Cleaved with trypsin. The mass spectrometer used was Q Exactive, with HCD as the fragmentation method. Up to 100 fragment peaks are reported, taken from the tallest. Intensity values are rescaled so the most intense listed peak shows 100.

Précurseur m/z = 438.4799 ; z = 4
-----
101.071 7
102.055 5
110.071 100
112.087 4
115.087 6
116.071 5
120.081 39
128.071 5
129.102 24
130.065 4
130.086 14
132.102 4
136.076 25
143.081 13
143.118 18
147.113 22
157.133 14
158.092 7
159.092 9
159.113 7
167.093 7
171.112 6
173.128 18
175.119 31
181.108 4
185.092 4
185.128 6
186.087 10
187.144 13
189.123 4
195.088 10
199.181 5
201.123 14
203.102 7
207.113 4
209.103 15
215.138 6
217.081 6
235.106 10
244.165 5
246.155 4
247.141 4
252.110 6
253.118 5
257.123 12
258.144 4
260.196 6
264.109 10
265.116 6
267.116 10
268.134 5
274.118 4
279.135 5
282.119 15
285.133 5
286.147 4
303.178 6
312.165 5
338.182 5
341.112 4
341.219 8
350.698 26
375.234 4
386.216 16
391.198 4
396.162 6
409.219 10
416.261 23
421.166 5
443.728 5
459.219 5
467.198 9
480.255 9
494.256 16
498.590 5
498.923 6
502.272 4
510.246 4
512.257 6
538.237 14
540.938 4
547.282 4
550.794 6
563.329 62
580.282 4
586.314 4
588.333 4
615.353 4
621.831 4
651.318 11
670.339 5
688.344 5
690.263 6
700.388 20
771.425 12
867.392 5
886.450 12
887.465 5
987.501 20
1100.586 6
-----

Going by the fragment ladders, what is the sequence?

The precursor sits at m/z 438.4799 with charge 4+, so the neutral mass is 1749.890 Da.

y series, C-terminal end first, starting from the mass of water plus a proton (19.018):
y1 175.119: +156.101 = R
y2 303.178: +128.059 = Q
y3 416.261: +113.083 = L/I
y4 563.329: +147.068 = F
y5 700.388: +137.059 = H
y6 771.425: +71.037 = A
y7 886.450: +115.025 = D
y8 987.501: +101.051 = T
y9 1100.586: +113.085 = L/I
From the final y ion to the full peptide (MH+): 650.31 = a gap that this step does not resolve

The b series goes from the N-terminus, and its starting value is a proton (1.007):
b2 201.123: +200.116 = possibly L/I + S, or T + V
b3 258.144: +57.021 = G
b 580.282: +322.138 = a gap that this step does not resolve
b 651.318: +71.036 = A

These singly charged ions give only part of the sequence: [200.116 Da]G[322.138 Da]ALTDAHFLQR. Mass does not tell L from I, so L stands for either.

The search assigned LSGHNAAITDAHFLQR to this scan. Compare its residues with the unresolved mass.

- LS: calculated 200.116, observed 200.116
- HNA: calculated 322.139, observed 322.138
Calculated mass 1749.891 Da; observed 1749.890 Da.

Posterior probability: 99%
Ion assignments: immonium Q (101.071) | immonium H (110.071) | immonium R-NH3 (112.087) | internal AA-CO (115.087) | immonium F (120.081) | internal AA (143.081) | internal AI-CO (157.133) | y1-NH3 (158.092) | internal GH-CO (167.093) | a2 (173.128) | y1 (175.119) | internal AH-CO (181.108) | internal AI (185.128) | internal NA (186.087) | internal IT-CO (187.144) | internal GH (195.088) | b2 (201.123) | internal AH (209.103) | internal IT (215.138) | internal TD (217.081) | internal HN (252.110) | internal NAA (257.123) | b3 (258.144) | internal SGH-H2O (264.109) | internal SGH (282.119) | internal HF (285.133) | y2-NH3 (286.147) | y2 (303.178) | y5++ (350.698) | y6++ (386.216) | internal SGHN (396.162) | y3 (416.261) | y7++ (443.728) | y8++ (494.256) | y13+++ (498.590) | y13+++ isotope (498.923) | y9++ (550.794) | y4 (563.329) | b6 (580.282) | y10++ (586.314) | y11++ (621.831) | b7 (651.318) | y12-NH3++ (670.339) | y5 (700.388) | y6 (771.425) | y7 (886.450) | y8 (987.501) | y9 (1100.586)